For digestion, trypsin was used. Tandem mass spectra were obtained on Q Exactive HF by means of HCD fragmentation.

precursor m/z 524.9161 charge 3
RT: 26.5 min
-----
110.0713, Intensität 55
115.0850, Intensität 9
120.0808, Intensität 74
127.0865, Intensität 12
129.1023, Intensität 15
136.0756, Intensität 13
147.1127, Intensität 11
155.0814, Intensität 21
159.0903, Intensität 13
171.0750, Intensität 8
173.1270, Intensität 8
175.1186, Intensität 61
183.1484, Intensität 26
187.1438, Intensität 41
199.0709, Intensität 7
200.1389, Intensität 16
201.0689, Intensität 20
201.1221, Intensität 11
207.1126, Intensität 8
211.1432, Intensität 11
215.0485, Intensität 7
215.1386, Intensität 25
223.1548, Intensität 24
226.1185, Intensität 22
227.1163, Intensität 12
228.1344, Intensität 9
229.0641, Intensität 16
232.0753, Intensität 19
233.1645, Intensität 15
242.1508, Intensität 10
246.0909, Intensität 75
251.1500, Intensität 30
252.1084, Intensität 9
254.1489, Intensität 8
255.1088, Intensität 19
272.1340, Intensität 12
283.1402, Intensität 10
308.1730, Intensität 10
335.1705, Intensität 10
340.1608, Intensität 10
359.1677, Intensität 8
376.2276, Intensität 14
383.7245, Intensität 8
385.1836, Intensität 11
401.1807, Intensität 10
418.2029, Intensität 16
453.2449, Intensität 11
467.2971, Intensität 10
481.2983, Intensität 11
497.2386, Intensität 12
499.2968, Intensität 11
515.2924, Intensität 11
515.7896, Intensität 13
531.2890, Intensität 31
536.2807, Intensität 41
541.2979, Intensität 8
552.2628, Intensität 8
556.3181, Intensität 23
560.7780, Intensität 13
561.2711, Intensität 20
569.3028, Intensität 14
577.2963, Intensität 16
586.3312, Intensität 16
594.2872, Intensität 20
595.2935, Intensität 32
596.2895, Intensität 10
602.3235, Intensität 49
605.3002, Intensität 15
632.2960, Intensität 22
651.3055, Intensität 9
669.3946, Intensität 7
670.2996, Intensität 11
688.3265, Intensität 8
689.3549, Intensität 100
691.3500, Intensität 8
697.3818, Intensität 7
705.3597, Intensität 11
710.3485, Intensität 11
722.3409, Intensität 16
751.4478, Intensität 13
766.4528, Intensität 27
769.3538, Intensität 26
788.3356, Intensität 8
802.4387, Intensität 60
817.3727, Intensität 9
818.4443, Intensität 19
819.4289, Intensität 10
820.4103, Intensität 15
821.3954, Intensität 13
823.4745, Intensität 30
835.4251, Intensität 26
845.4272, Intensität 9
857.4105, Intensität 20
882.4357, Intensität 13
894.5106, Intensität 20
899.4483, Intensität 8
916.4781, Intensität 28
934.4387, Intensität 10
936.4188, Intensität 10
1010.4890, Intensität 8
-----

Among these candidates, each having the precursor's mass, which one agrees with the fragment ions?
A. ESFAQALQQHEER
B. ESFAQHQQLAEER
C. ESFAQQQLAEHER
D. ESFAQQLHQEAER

D
A count of matched b and y ions gives 4 for A, 4 for B, 5 for C and 8 for D.

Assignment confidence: 99%
Fragment ions:
* 175.1186 = y1
* 632.2960 = y5
* 769.3538 = y6
* 385.1836 = y6++
* 882.4357 = y7
* 1010.4890 = y8
* 605.3002 = y10++
* 722.3409 = y12++
* 497.2386 = y8-NH3++
* 560.7780 = y9-H2O++
* 561.2711 = y9-NH3++
* 596.2895 = y10-H2O++
* 199.0709 = b2-H2O
* 110.0713 = H immonium
* 120.0808 = F immonium